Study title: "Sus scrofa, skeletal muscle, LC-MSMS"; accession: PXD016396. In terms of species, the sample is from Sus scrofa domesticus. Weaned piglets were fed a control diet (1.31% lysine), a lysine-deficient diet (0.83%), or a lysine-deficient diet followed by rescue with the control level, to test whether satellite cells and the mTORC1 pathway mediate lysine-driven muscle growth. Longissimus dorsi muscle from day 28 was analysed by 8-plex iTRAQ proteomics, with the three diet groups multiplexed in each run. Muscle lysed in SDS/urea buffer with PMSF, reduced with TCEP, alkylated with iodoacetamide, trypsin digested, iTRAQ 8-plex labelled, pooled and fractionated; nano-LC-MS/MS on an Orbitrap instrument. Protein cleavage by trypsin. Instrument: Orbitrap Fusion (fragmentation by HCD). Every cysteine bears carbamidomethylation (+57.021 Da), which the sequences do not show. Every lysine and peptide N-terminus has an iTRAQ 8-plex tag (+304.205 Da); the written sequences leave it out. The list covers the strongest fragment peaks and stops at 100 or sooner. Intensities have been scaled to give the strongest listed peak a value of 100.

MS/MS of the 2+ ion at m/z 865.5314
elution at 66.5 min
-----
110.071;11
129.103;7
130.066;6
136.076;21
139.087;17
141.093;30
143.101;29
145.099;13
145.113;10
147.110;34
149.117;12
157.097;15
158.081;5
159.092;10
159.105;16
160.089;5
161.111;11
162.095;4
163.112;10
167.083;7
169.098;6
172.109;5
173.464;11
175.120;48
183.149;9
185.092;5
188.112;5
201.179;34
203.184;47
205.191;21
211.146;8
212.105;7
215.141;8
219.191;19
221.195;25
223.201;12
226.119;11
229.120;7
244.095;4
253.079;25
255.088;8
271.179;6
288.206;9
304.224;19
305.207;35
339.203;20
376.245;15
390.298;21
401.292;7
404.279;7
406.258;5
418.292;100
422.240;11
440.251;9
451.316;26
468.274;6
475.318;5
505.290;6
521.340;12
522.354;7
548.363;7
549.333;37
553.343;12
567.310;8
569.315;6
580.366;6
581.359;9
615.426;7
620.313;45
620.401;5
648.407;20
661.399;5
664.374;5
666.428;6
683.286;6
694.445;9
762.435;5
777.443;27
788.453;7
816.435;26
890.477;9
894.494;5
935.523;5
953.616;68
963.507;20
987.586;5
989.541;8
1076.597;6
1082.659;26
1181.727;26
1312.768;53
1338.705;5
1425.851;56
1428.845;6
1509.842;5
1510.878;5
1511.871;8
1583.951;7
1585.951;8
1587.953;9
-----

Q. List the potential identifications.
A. LMVEPLQTILIR, near certain, 99%

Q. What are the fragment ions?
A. y(1) (175.120), y(2)-NH3 (271.179), y(2) (288.206), internal-PLQ (339.203), y(3) (401.292), internal-PLQT (440.251), a(2) (521.340), b(2) (549.333), y(5) (615.426), b(3) (648.407), b(4) (777.443), y(8) (953.616), b(6) (987.586), y(9) (1082.659), y(10) (1181.727), y(11) (1312.768)

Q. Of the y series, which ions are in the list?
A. y1, y2, y3, y5, y8, y9, y10 and y11.

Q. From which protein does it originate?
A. Cullin-2 (A0A8D1D4E0), residues 150 to 161; the same sequence is also encoded elsewhere (other genes: 7).